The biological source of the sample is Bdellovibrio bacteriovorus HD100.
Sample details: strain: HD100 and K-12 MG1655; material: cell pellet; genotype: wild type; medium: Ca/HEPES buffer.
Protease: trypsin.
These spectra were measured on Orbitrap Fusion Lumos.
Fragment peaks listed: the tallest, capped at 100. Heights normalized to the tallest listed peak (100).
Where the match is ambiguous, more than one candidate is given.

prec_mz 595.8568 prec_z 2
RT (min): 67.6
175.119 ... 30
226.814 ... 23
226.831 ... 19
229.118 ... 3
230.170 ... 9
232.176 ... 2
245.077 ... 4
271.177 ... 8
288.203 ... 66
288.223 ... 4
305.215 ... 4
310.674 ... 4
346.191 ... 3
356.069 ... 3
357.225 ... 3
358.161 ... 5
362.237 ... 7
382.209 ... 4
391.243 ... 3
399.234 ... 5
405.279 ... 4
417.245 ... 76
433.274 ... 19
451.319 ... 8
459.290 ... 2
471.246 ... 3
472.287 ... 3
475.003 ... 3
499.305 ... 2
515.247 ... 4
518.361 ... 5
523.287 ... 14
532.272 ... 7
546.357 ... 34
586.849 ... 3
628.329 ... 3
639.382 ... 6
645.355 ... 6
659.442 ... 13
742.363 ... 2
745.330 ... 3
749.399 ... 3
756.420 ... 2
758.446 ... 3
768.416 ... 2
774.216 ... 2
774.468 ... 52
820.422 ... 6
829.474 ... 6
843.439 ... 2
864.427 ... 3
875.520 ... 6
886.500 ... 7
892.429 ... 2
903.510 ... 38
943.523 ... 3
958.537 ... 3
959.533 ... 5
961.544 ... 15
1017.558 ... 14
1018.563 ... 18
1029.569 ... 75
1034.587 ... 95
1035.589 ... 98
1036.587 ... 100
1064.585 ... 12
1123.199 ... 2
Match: (tmtpro)-GAILDELR
P(correct): 99%
Monoisotopic mass: 1189.6991 Da; Error: -0.1 ppm; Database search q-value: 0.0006; Taxon: Bdellovibrio bacteriovorus; Precursor neutral mass: 1189.699 Da; Residues whose order the peaks leave open: none
Assigned peaks: 175.119: y1; 271.177: y2-17; 288.203: y2; 305.215: tag ion; 358.161: internal LDE; 362.237: b1; 399.234: y3-18; 405.279: a2; 417.245: y3; 433.274: b2; 471.246: internal ILDE; 515.247: y4-17; 518.361: a3; 532.272: y4; 546.357: b3; 586.849: parent-18^2; 628.329: y5-17; 645.355: y5; 659.442: b4; 758.446: y6; 774.468: b5; 829.474: y7; 875.520: a6; 903.510: b6